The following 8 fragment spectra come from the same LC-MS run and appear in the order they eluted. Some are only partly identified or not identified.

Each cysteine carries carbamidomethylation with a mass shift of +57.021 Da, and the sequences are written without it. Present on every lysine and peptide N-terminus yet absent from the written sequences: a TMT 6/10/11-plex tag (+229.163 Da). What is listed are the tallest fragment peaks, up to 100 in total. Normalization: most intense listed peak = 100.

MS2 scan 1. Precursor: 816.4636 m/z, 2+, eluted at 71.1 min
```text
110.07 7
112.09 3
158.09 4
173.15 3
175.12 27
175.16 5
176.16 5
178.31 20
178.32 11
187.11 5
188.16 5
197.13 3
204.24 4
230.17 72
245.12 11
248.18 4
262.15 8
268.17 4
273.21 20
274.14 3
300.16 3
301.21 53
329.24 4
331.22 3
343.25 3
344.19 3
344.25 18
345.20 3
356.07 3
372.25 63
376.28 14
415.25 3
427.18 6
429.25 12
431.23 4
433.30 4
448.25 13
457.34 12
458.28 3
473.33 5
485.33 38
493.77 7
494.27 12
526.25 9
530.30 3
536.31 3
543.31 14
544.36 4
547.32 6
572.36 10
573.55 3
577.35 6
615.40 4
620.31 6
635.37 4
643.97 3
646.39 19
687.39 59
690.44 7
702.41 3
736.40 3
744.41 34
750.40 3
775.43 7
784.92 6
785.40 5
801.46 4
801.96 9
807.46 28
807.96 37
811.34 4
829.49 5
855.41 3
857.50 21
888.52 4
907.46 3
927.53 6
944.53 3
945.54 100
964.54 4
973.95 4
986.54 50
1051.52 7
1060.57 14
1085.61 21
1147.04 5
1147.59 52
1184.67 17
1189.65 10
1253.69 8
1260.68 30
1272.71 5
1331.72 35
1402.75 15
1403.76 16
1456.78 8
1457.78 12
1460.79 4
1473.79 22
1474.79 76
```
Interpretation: AAISN(+0.98)GIEVVSVSR 0.99
Assignments: 112.09 imm R-NH3 | 158.09 y1-NH3 | 175.12 y1 | 187.11 internal VS | 230.17 whole tag | 245.12 y2-NH3 | 262.15 y2 | 273.21 a1 | 274.14 internal SVS | 300.16 internal GIE | 301.21 b1 | 344.19 y3-NH3 | 344.25 a2 | 372.25 b2 | 431.23 y4-NH3 | 448.25 y4 | 457.34 a3 | 485.33 b3 | 530.30 y5-NH3 | 544.36 a4 | 547.32 y5 | 572.36 b4 | 646.39 y6 | 687.39 b5 | 744.41 b6 | 775.43 y7 | 807.46 parent-H2O^2+ | 807.96 parent-H2O^2+ isotope | 857.50 b7 | 888.52 y8 | 927.53 y9-H2O | 945.54 y9 | 986.54 b8 | 1060.57 y10 | 1085.61 b9 | 1147.59 y11 | 1184.67 b10 | 1253.69 b11-H2O | 1260.68 y12 | 1331.72 y13

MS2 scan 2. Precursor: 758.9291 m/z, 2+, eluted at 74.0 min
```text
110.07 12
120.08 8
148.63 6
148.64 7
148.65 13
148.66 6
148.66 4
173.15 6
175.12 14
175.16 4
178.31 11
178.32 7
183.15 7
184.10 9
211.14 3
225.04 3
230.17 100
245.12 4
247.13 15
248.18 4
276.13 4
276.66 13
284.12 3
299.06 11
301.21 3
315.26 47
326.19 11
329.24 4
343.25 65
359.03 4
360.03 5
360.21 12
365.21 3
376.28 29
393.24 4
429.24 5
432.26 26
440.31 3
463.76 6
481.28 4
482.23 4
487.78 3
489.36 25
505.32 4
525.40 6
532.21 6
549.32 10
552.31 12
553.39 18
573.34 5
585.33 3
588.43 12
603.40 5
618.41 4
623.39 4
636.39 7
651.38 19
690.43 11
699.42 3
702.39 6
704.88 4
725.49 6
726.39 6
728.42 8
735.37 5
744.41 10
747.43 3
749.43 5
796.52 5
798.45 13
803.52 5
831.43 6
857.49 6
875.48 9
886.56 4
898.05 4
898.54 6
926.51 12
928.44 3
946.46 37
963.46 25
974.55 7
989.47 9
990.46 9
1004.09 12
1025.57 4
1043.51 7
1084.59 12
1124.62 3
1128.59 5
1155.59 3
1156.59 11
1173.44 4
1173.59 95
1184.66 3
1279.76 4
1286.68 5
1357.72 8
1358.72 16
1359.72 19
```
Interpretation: LPLPMSTDVASR isolated at M+1 0.98
Assignments: 175.12 y1 | 230.17 whole tag | 245.12 y2-NH3 | 315.26 a1 | 343.25 b1 | 432.26 y4 | 440.31 b2 | 482.23 y9^2+ | 525.40 a3 | 532.21 internal PMSTD | 553.39 b3 | 735.37 y7 | 749.43 parent-H2O^2+ | 963.46 y9 | 1084.59 b8 | 1155.59 y11-H2O | 1156.59 y11-H2O isotope | 1173.59 y11

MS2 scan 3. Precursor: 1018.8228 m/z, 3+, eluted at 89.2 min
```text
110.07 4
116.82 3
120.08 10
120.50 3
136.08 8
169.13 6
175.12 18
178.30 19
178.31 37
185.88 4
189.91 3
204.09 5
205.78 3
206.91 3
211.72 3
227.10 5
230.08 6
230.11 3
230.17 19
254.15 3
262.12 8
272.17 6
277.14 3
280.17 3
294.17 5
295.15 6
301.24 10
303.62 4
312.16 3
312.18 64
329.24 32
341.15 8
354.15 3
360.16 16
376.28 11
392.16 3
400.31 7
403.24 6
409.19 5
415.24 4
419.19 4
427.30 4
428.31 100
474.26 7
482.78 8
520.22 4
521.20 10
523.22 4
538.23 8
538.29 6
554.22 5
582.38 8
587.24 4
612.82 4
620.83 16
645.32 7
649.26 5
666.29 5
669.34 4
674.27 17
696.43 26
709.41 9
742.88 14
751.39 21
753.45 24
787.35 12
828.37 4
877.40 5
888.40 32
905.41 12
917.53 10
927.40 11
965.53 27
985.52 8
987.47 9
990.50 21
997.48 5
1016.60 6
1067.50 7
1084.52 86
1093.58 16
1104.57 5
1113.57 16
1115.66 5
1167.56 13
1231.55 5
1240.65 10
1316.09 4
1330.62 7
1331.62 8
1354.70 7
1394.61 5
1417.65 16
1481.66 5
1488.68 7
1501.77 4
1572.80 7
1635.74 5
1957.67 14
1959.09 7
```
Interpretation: VVPGNGPDQFNFASYM(+15.99)PVTLSCDHR isolated at M+1 0.99
Assignments: 110.07 imm H | 120.08 imm F | 136.08 imm Y | 175.12 y1 | 230.17 whole tag | 254.15 internal VPG | 262.12 internal FN | 294.17 y2-H2O | 295.15 y2-NH3 | 301.24 a1 | 312.18 y2 | 329.24 b1 | 341.15 internal PDQ | 400.31 a2 | 409.19 internal FNF | 428.31 b2 | 538.23 internal PGNGPD | 582.38 b4 | 587.24 y4 | 674.27 y5 | 696.43 b5 | 753.45 b6 | 787.35 y6 | 888.40 y7 | 965.53 b8 | 987.47 y8 | 1067.50 y9-NH3 | 1084.52 y9 | 1093.58 b9 | 1167.56 y10-CH4SO | 1231.55 y10 | 1240.65 b10 | 1330.62 y11-CH4SO | 1331.62 y11-CH4SO isotope | 1354.70 b11 | 1394.61 y11 | 1417.65 y12-CH4SO | 1481.66 y12 | 1488.68 y13-CH4SO | 1501.77 b12 | 1572.80 b13

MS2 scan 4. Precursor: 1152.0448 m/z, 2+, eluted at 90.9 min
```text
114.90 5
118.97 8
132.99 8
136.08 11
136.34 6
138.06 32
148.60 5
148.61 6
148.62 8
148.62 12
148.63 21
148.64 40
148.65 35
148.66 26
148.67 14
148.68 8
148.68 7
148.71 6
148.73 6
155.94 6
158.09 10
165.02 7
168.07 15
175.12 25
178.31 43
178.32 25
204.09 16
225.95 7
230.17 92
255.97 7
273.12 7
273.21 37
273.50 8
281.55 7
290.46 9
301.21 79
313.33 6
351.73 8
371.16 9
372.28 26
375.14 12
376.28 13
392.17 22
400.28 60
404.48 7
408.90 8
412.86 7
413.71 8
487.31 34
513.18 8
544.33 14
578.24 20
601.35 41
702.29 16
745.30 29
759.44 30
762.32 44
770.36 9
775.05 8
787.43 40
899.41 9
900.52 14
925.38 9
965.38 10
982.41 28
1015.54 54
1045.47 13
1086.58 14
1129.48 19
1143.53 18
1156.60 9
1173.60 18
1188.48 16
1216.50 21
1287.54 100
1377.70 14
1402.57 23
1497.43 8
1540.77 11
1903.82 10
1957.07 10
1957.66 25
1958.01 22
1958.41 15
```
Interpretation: AVSGGWLDASFGYPSGECGR isolated at M+1 0.99
Assignments: 136.08 imm Y | 158.09 y1-NH3 | 175.12 y1 | 230.17 whole tag | 273.21 a1 | 301.21 b1 | 371.16 internal PSGE | 372.28 a2 | 375.14 y3-NH3 | 392.17 y3 | 400.28 b2 | 487.31 b3 | 544.33 b4 | 578.24 y5 | 601.35 b5 | 745.30 y7-NH3 | 759.44 a6 | 762.32 y7 | 787.43 b6 | 900.52 b7 | 925.38 y8 | 965.38 y9-NH3 | 982.41 y9 | 1015.54 b8 | 1086.58 b9 | 1129.48 y10 | 1173.60 b10 | 1216.50 y11 | 1287.54 y12 | 1377.70 b12 | 1402.57 y13 | 1540.77 b13

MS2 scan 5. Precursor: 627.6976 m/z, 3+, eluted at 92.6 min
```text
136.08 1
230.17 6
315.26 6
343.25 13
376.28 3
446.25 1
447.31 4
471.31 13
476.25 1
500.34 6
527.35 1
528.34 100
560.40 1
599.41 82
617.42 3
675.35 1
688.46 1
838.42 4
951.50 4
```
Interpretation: TN(+0.98)AGTYLLEAGLAK 0.90
Assignments: 136.08 imm Y | 230.17 whole tag | 376.28 y1 | 446.25 b2 | 447.31 y2 | 560.40 y3 | 599.41 y4-H2O | 617.42 y4 | 675.35 b5 | 688.46 y5 | 838.42 b6 | 951.50 b7

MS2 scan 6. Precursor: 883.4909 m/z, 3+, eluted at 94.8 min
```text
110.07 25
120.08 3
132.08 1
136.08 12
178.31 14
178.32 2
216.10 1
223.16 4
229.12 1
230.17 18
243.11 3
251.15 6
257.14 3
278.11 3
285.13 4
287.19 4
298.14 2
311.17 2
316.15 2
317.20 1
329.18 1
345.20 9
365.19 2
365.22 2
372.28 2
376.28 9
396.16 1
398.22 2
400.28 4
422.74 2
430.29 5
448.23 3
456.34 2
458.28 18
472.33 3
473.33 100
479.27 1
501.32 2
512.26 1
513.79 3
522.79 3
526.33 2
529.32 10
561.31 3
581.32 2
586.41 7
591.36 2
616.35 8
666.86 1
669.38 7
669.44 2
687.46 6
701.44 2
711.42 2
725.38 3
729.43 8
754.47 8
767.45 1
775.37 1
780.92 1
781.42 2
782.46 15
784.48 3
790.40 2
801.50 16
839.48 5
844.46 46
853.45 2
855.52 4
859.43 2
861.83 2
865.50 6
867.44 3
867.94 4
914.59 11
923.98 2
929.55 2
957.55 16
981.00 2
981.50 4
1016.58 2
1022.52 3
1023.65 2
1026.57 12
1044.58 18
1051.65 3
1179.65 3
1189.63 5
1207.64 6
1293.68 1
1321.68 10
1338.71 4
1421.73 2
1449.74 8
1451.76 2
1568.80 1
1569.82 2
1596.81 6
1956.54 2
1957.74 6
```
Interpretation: GIESLDLSYNQFHLNTIPK isolated at M+1 0.99
Assignments: 110.07 imm H | 120.08 imm F | 136.08 imm Y | 216.10 internal NT | 223.16 internal HL-CO | 229.12 internal LD | 230.17 whole tag | 243.11 internal NQ | 251.15 internal HL | 257.14 internal FH-CO | 278.11 internal YN | 285.13 internal FH | 287.19 b1 | 298.14 internal SLD-H2O | 311.17 internal LNT-H2O | 316.15 internal SLD | 329.18 internal LNT | 365.19 internal HLN | 372.28 a2 | 376.28 y1 | 398.22 internal FHL | 400.28 b2 | 473.33 y2 | 501.32 a3 | 512.26 internal FHLN | 526.33 y7^2+ | 529.32 b3 | 586.41 y3 | 616.35 b4 | 687.46 y4 | 701.44 a5 | 711.42 b5-H2O | 729.43 b5 | 784.48 y5-NH3 | 801.50 y5 | 844.46 b6 | 867.44 b13^2+ | 867.94 b13^2+ isotope | 914.59 y6 | 923.98 b14^2+ | 929.55 a7 | 957.55 b7 | 981.00 b15^2+ | 981.50 b15^2+ isotope | 1016.58 a8 | 1022.52 b16-H2O^2+ | 1026.57 b8-H2O | 1044.58 b8 | 1051.65 y7 | 1179.65 a9 | 1189.63 b9-H2O | 1207.64 b9 | 1293.68 a10 | 1321.68 b10 | 1449.74 b11 | 1596.81 b12

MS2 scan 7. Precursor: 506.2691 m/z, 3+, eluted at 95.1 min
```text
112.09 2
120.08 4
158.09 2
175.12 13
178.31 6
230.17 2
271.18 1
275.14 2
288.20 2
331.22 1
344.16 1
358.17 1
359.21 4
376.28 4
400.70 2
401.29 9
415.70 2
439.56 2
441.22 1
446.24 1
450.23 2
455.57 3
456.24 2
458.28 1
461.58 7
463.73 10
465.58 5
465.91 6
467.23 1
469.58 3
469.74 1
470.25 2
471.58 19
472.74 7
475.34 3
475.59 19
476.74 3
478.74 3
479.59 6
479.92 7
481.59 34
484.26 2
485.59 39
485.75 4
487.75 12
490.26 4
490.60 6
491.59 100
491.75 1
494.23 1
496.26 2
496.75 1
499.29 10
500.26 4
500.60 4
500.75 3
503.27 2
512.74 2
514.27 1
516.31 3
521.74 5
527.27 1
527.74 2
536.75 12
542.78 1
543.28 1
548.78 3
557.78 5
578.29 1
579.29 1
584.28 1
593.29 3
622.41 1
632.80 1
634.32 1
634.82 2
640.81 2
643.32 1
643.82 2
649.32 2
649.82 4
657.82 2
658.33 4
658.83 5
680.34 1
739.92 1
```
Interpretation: ESTLGFVDLLR + a calcium ion in place of two protons (+37.947 Da) (site open) 0.40
Assignments: 112.09 imm R-NH3 | 120.08 imm F | 158.09 y1-NH3 | 175.12 y1 | 230.17 whole tag | 271.18 y2-NH3 | 288.20 y2 | 331.22 a1 | 359.21 b1 | 400.70 y6^2+ | 401.29 y3 | 446.24 b2 | 485.75 y8^2+ | 500.26 parent-H2O^3+ | 500.60 parent-NH3^3+ | 527.27 y9-H2O^2+

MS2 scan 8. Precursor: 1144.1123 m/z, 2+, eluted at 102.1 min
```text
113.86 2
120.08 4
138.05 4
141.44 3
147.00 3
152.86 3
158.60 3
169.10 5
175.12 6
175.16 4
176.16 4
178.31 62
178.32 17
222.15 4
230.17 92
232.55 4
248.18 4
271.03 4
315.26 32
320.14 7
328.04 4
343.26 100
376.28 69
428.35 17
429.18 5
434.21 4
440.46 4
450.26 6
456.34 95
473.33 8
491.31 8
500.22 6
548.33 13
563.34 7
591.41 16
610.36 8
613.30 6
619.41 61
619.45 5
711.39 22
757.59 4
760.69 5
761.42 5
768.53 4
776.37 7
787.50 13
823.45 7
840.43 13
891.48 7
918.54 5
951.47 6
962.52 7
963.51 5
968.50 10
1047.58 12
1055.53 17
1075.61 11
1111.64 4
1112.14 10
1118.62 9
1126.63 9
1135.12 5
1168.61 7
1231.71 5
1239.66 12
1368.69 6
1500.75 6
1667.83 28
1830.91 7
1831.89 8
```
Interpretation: LIYPAMEALSQEYGDK isolated at M+1 0.99
Assignments: 169.10 internal PA | 230.17 whole tag | 315.26 a1 | 343.26 b1 | 376.28 y1 | 428.35 a2 | 429.18 internal PAME | 456.34 b2 | 491.31 y2 | 500.22 internal PAMEA | 548.33 y3 | 591.41 a3 | 613.30 internal PAMEAL | 619.41 b3 | 711.39 y4 | 787.50 b5 | 840.43 y5 | 918.54 b6 | 951.47 y6-NH3 | 968.50 y6 | 1047.58 b7 | 1055.53 y7 | 1118.62 b8 | 1168.61 y8 | 1231.71 b9 | 1239.66 y9 | 1368.69 y10 | 1667.83 y13 | 1830.91 y14

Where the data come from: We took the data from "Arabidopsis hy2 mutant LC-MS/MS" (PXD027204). The sample comes from Arabidopsis thaliana. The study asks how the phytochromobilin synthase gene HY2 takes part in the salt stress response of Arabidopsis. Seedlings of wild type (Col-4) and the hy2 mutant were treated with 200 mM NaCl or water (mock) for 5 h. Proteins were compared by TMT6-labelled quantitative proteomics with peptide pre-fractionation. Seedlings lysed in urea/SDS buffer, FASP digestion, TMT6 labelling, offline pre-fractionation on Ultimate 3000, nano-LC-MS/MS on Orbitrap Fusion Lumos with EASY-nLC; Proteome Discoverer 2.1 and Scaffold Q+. Conditions of this sample: strain: Col-4; material: seedlings; genotype: wild type; medium: half-strength Murashige and Skoog, 1% sucrose, agar; fraction: 5. The sample was digested using trypsin. The mass spectrometer used was Orbitrap Fusion Lumos, with HCD as the fragmentation method.